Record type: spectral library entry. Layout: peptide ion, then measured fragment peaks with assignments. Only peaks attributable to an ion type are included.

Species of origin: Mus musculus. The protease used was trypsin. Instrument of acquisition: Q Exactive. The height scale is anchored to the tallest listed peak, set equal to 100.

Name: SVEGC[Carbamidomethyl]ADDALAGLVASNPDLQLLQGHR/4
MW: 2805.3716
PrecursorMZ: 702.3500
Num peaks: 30
213.087 11 int. PD
213.160 8 int. LV
242.150 18 int. LQ
270.182 13 int. GLV
326.172 9 int. PDL
329.089 8 int. EGC[Carbamidomethyl]-H2O
347.102 8 int. EGC[Carbamidomethyl]
369.201 27 y3
454.231 14 int. PDLQ
497.260 30 y4
588.828 47 y10(2+)
610.344 39 y5
645.849 12 y11(2+)
689.365 23 y12(2+)
723.426 47 y6
724.879 21 y13(2+)
774.423 15 y14(2+)
774.924 17 y14(2+) M+1
834.293 10 b8
851.481 35 y7
887.319 17 b9-H2O
905.325 28 b9
964.561 39 y8
1079.603 16 y9
1146.479 12 b12
1159.627 8 y10-NH3
1176.647 100 y10
1290.680 11 y11
1377.707 19 y12
1448.778 9 y13
Match confidence: 0.99